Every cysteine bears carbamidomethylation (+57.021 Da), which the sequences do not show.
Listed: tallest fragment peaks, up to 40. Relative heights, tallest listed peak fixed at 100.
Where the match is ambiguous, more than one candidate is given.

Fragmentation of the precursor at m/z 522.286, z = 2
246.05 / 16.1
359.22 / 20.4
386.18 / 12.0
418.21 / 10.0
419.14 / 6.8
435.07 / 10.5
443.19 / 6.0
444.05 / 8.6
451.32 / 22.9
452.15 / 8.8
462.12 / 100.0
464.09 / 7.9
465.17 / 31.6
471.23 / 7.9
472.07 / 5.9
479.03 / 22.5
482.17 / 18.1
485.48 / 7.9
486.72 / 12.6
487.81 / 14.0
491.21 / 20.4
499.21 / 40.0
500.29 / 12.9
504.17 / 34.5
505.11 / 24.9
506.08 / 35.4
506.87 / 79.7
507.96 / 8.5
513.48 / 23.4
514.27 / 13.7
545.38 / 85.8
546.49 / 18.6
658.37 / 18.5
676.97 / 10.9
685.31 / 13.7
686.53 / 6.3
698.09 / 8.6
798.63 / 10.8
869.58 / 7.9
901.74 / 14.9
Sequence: AADQIWIAR [0.99]
Modified residues: none | Calculated mass: 1042.5560 Da | Bonds covered: 7 of 8 | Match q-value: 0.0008 | Measured neutral mass: 1042.557 Da | Residues whose order the peaks leave open: D3-Q4
Ions assigned:
246.05 / 16.1 y2
359.22 / 20.4 y3
386.18 / 12.0 b4
418.21 / 10.0 unassigned
419.14 / 6.8 unassigned
435.07 / 10.5 unassigned
443.19 / 6.0 unassigned
444.05 / 8.6 unassigned
451.32 / 22.9 y7(2+)
452.15 / 8.8 unassigned
462.12 / 100.0 unassigned
464.09 / 7.9 unassigned
465.17 / 31.6 unassigned
471.23 / 7.9 a5
472.07 / 5.9 unassigned
479.03 / 22.5 unassigned
482.17 / 18.1 b5-17
485.48 / 7.9 unassigned
486.72 / 12.6 y8(2+)
487.81 / 14.0 unassigned
491.21 / 20.4 unassigned
499.21 / 40.0 b5
500.29 / 12.9 b5+i
504.17 / 34.5 unassigned
505.11 / 24.9 unassigned
506.08 / 35.4 unassigned
506.87 / 79.7 unassigned
507.96 / 8.5 unassigned
513.48 / 23.4 precursor-18(2+)
514.27 / 13.7 unassigned
545.38 / 85.8 y4
546.49 / 18.6 y4+i
658.37 / 18.5 y5
676.97 / 10.9 unassigned
685.31 / 13.7 b6
686.53 / 6.3 unassigned
698.09 / 8.6 unassigned
798.63 / 10.8 unassigned
869.58 / 7.9 b8
901.74 / 14.9 unassigned

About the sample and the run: Peptides were produced with trypsin as the protease. Instrument | LTQ Orbitrap Elite. Fragments were measured at unit resolution, so match them within 0.5 m/z.